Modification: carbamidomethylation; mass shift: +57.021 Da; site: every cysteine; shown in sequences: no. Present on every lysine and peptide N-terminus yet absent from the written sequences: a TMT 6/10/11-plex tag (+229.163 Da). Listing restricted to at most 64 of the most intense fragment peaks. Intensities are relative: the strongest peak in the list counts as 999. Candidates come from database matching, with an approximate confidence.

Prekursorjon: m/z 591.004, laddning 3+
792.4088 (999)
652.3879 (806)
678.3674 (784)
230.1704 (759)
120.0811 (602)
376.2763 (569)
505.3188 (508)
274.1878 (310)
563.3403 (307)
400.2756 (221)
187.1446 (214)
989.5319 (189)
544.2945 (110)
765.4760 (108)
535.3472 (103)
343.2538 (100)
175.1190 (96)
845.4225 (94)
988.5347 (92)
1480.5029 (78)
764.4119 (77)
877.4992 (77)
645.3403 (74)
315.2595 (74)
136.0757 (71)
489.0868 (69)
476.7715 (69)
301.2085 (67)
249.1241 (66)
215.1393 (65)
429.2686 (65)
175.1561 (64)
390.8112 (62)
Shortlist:
1. LGYDNITIFEK (0.99)
Modified residues: only the fixed ones
Theoretical neutral mass: 1769.9969 Da
Share of listed intensity explained: 81%
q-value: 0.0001
From protein: Dihydropyrimidine dehydrogenase [NADP(+)] (dpyd, Q6NYG8)
Marked peaks: b(5) (792.4088), y(3) (652.3879), b(4) (678.3674), intact tag (230.1704), imm. F (120.0811), y(1) (376.2763), y(2) (505.3188), b(3) (563.3403), b(2) (400.2756), IT-CO internal (187.1446), y(4) (765.4760), a(3) (535.3472), b(1) (343.2538), b(7)-H2O (988.5347), a(5) (764.4119), a(1) (315.2595), imm. Y (136.0757), IT internal (215.1393)

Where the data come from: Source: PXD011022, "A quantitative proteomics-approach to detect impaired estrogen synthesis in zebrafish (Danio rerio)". The sample was prepared from Danio rerio. Sample details: material: liver; time: 21 days exposure. Protease for the digest: trypsin. Data acquired on Q Exactive.